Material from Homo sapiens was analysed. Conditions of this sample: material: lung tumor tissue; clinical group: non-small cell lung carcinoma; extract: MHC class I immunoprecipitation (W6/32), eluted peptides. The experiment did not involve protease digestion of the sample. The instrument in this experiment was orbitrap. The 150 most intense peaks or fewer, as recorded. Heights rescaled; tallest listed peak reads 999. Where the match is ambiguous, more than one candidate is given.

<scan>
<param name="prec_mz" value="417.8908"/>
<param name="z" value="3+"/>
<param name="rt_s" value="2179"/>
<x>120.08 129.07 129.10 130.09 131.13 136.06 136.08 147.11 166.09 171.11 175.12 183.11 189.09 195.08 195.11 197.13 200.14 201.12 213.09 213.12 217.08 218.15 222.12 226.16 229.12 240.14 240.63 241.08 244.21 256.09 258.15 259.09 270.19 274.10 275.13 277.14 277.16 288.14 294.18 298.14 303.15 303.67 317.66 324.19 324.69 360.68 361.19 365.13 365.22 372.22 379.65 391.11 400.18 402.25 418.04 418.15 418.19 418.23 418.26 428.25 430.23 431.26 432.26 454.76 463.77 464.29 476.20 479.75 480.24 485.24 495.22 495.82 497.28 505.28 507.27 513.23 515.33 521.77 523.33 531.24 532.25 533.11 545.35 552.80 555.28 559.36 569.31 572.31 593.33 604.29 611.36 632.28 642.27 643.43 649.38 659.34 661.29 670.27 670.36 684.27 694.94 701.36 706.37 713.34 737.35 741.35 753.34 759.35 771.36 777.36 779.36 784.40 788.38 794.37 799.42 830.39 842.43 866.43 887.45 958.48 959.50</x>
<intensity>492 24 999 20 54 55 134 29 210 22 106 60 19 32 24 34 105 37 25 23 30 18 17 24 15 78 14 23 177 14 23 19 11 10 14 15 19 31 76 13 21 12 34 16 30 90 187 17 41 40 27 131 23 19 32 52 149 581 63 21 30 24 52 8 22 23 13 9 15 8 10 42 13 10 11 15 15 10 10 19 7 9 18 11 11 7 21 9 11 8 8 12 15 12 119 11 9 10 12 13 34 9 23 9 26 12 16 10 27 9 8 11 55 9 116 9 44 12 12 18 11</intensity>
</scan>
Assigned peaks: 166.09: y1+, 294.18: y2+, 365.22: y3+, 183.11: y3++, 464.29: y4+, 593.33: y5+, 866.43: y8+, 258.15: b2+, 572.31: b5+, 659.34: b6+, 788.38: b7+, 887.45: b8+, 958.48: b9+, 479.75: b9++, 277.16: y2-NH3+, 360.68: y7-NH3++, 240.14: b2-H2O+, 497.28: b4-H2O+, 555.28: b5-NH3+, 771.36: b7-NH3+, 256.09: int. EGS-H2O, 274.10: int. EGS, 120.08: Imm-F
Call: KEKEGSEVAKF
Confidence: almost certain
Competing matches: none found
Modified residues: none | Precursor mass error: -0.1 ppm | Intensity explained: 22% | Bonds covered: 8 of 10